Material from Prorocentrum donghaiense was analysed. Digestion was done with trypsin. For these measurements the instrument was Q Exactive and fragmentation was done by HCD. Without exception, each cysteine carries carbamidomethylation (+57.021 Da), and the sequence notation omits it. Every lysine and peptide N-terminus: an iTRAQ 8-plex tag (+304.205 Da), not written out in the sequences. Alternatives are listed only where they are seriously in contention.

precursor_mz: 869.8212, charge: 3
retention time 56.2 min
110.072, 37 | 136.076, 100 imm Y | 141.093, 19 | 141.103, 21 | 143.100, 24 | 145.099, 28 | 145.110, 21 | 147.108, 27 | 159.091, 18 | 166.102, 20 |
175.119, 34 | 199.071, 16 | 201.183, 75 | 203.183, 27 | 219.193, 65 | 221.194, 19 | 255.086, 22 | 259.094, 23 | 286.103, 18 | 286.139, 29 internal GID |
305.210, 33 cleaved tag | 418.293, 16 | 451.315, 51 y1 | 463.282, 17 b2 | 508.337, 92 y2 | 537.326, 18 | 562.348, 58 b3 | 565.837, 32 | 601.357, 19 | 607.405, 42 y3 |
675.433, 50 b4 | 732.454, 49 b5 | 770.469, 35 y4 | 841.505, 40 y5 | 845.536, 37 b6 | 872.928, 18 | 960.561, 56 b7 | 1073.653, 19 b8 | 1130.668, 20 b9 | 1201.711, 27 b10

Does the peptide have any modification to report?
None.

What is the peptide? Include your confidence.
SAVIGIDLGASESYVAYVGK
Probability correct: 0.99

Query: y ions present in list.
y1, y2, y3, y4 and y5.

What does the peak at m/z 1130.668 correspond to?
You are looking at b9 at m/z 1130.668, which corresponds to the first 9 residues (SAVIGIDLG), charge 1+.

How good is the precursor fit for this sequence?
By calculation the m/z is 869.8212, which means an error of 0.0 ppm.

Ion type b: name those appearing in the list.
b2, b3, b4, b5, b6, b7, b8, b9 and b10.